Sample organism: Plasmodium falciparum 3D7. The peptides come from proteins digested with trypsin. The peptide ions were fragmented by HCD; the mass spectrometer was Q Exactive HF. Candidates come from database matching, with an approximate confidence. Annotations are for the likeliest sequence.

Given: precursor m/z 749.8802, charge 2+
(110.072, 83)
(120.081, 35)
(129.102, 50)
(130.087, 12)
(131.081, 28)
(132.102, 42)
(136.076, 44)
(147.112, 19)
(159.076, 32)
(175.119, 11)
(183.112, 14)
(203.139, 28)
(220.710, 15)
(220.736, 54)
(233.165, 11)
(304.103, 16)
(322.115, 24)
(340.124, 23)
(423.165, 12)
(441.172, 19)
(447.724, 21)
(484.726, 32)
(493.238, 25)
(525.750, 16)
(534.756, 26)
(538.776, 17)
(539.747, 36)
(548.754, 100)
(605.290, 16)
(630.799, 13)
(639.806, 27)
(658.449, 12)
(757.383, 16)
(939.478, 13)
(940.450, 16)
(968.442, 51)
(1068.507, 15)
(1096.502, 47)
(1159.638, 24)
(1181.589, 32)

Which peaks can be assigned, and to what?
- 132.102: y1 +L
- 203.139: y2 +A
- 1159.638: y10
- 340.124: b3 +DSH
- 441.172: b4 +T
- 968.442: b8
- 484.726: b8(2+)
- 1096.502: b9 +Q
- 548.754: b9(2+)
- 605.290: b10(2+) +L
- 322.115: b3-H2O
- 423.165: b4-H2O
- 539.747: b9-H2O(2+)
- 639.806: b11-H2O(2+)
- 940.450: a8
- 1068.507: a9
- 131.081: internal SA-CO
- 159.076: internal SA
- 110.072: immonium H

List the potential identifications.
DSHTLREEQLSAL (0.99)